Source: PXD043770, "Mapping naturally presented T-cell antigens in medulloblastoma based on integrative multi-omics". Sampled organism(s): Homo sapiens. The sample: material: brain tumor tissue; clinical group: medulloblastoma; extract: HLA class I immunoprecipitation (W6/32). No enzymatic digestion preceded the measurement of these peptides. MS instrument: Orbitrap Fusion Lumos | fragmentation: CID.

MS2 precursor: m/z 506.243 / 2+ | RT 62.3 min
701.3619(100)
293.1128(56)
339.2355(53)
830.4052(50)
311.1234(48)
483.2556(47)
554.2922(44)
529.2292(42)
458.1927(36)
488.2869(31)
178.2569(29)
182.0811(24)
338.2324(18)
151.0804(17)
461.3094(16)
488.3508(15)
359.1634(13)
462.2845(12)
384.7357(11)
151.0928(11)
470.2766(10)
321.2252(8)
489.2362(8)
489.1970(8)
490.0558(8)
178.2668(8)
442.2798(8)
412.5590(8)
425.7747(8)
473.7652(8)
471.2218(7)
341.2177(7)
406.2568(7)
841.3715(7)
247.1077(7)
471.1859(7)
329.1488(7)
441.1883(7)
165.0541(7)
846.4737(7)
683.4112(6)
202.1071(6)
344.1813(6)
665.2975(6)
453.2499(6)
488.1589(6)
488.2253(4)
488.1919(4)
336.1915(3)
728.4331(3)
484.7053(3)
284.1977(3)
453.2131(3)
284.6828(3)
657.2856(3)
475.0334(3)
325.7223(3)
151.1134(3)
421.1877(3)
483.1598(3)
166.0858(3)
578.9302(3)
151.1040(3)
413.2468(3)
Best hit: GLPSQAFEY
Assignment confidence: firm, 99%
Monoisotopic mass: 1010.4709 Da | Protein's organism: Homo sapiens | Measured neutral mass: 1010.471 Da | Order not shown by the fragments: G1-L2, P3-S4
Matched peaks:
| m/z | ion |
|---|---|
| 182.0811 | y1 |
| 311.1234 | y2 |
| 458.1927 | y3 |
| 529.2292 | y4 |
| 657.2856 | y5 |
| 841.3715 | y7 |
| 483.2556 | b5 |
| 554.2922 | b6 |
| 701.3619 | b7 |
| 830.4052 | b8 |
| 293.1128 | y2-H2O |